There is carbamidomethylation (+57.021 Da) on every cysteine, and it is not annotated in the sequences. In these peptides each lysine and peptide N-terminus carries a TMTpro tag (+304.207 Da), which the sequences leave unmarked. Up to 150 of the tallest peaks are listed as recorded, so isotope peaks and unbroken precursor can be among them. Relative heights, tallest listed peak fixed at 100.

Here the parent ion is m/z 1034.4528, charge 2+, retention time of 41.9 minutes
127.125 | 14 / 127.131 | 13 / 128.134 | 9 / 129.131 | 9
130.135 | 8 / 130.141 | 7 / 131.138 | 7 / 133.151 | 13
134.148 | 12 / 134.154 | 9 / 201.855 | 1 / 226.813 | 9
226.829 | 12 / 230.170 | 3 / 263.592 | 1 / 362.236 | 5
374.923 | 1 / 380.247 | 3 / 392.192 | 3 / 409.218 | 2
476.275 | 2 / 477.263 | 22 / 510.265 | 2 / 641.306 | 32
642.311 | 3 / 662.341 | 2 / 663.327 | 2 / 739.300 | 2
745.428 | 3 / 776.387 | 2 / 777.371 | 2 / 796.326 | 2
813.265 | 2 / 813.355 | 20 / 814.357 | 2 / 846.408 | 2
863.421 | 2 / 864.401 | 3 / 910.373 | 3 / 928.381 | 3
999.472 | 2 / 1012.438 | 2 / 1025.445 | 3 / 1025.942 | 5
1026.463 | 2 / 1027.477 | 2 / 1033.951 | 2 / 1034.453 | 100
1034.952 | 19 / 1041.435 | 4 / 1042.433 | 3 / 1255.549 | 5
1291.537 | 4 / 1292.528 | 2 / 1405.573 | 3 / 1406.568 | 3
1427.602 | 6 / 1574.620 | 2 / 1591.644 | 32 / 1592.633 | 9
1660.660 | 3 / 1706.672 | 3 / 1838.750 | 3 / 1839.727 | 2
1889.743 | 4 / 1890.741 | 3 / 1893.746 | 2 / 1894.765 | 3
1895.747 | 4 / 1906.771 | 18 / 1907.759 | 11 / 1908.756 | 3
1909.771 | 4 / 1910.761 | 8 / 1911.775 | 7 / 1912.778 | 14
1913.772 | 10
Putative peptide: GN[Deamidated]GENSYGGNGDMTYAR [99%]
PTMs: deamidation on N2 | Formula: C78[13C]7H127N23[15N]2O33S | Monoisotopic mass: 2066.8924 Da | Error: -0.7 ppm | Share of listed intensity explained: 70% | Cleavages seen: 10 of 16 | Residues whose order the peaks leave open: G3-E4, G8-N10, G11-D12, Y15-R17
Assignments:
409.218 y3
510.265 y4
641.306 y5
813.355 y7
1041.435 y10
1291.537 y12
1405.573 y13
1591.644 y15
796.326 y15²⁺
1706.672 y16
362.236 b1
477.263 b2
663.327 b4
777.371 b5
864.401 b6
1255.549 b10
1427.602 b12
392.192 y3-NH3
910.373 y8-NH3
1574.620 y15-NH3
1025.445 precursor-H2O²⁺
1025.942 precursor-NH3²⁺
1034.453 precursor²⁺
127.125 reporter ion
127.131 reporter ion
128.134 reporter ion
129.131 reporter ion
130.135 reporter ion
130.141 reporter ion
131.138 reporter ion
133.151 reporter ion
134.148 reporter ion
134.154 reporter ion
642.311 y5+i
814.357 y7+i
1034.952 precursor²⁺+i
1042.433 y10+i
1406.568 y13+i

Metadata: Proteins were digested with trypsin. The mass spectrometer used for acquisition was Orbitrap Fusion Lumos.